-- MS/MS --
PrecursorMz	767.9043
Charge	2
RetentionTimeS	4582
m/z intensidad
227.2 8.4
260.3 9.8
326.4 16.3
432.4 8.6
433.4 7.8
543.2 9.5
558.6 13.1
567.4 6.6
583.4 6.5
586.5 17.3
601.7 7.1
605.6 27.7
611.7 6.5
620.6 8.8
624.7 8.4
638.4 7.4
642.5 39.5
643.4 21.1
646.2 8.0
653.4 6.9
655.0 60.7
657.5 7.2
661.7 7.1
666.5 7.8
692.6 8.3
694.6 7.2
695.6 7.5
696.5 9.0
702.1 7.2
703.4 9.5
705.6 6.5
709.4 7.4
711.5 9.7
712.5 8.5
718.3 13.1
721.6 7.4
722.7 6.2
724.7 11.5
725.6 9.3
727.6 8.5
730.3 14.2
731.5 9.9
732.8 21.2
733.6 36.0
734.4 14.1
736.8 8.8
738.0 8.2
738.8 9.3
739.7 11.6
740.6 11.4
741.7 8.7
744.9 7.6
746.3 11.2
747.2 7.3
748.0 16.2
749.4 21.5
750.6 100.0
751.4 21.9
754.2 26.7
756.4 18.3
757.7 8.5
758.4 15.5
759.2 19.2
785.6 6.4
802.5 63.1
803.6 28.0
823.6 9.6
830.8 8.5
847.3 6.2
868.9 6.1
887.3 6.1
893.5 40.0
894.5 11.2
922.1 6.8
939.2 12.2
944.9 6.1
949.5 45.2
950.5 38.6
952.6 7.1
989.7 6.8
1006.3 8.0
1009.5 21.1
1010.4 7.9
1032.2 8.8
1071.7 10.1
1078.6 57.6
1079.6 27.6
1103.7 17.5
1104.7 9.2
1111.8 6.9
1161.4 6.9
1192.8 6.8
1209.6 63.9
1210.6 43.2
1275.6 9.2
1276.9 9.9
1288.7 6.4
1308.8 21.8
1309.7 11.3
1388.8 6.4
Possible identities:
#1 LLVMEFC[Carbamidomethyl]PLGDLK (99%)
Mods: carbamidomethylation on C7
Molecular formula: C70H115N15O19S2
Precursor error: +0.4 ppm
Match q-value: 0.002
Protein: Serine/threonine-protein kinase LMTK1 (Aatk, Q80YE4)
Location: 200-212
Taxon: Mus musculus
Measured neutral mass: 1533.794 Da
Ions assigned: b2 at 227.2, y2 at 260.3, b3 at 326.4, y4 at 432.4, b5 at 586.5, y10^2 at 605.6, y6 at 642.5, y6 isotope at 643.4, y11^2 at 655.0, a6 at 705.6, y12^2 at 711.5, b6 at 733.6, b6 isotope at 734.4, p-18^2 at 759.2, y7 at 802.5, y7 isotope at 803.6, b7 at 893.5, b7 isotope at 894.5, y8 at 949.5, y9 at 1078.6, y9 isotope at 1079.6, b9 at 1103.7, b9 isotope at 1104.7, y10 at 1209.6, y10 isotope at 1210.6, b11 at 1275.6, y11 at 1308.8, y11 isotope at 1309.7, b12 at 1388.8

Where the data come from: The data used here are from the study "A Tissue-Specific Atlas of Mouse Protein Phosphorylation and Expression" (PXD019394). Species of origin: Mus musculus. Sample conditions: run type: fraction series; material: brain; extract: whole proteome, in-gel tryptic digest; fraction: 3. Digestion enzyme: trypsin. Fragmentation was carried out by CID, with LTQ Orbitrap as the instrument. Low-resolution MS/MS; allow 0.5 m/z on fragment masses.